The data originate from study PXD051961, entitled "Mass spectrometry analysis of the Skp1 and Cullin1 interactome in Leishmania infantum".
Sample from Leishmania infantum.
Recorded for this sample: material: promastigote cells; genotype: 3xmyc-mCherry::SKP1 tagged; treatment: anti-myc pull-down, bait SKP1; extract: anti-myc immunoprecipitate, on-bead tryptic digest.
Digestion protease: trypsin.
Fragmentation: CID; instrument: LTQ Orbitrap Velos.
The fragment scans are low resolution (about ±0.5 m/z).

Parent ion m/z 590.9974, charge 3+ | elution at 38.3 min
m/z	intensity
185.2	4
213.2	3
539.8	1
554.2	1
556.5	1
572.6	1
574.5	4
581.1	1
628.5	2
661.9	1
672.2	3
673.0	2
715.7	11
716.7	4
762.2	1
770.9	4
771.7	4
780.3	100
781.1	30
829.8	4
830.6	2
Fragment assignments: 628.5 y11++, 672.2 y12++, 715.7 y13++, 780.3 y14++, 213.2 b2
Rank 1: LVESSAEILYGLIHAR, 90%
Molecular formula: C80H131N21O24 | Monoisotopic mass: 1769.9676 Da | Error: +1.6 ppm | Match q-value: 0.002 | Measured neutral mass: 1769.970 Da | Stretches of unproven order: L1-V2, A6-R16